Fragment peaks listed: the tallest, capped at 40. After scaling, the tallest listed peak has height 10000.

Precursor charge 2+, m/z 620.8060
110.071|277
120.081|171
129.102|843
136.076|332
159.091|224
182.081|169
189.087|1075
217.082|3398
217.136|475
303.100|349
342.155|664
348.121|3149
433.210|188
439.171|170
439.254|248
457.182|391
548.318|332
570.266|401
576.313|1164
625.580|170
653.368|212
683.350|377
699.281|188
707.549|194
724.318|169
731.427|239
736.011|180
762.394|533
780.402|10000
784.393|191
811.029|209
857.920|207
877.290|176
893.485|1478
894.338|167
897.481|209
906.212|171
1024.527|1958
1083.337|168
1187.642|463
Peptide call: SEMLPLLDHW (confidence 99%)
Modifications: none
Molecular formula: C57H85N13O16S
Monoisotopic mass: 1239.5958 Da
Bonds covered: 7 of 9
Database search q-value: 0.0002
Precursor neutral mass: 1239.597 Da
Residues whose order the peaks leave open: S1-E2, H9-W10
Assignments:
  780.402 y6
  217.082 b2
  348.121 b3
  1024.527 y8
  893.485 y7
  576.313 int(PLLDH)
  189.087 a2
  342.155 y2
  762.394 y6-18
  570.266 y4
  457.182 y3
  683.350 y5
  110.071 immonium H
  439.254 int(PLLD)
  159.091 immonium W
  439.171 y3-18

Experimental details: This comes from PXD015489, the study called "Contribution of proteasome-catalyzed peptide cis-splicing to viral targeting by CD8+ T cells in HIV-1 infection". In terms of species, the sample is from Homo sapiens. Experimental condition: strain: C8166; material: T cell line cells; treatment: HIV-1 IIIB infection; extract: HLA class I-bound peptides (W6/32 immunoprecipitation). Keep in mind that nobody digested this sample with a protease before measuring it. Note that the instrument was Orbitrap Fusion Lumos.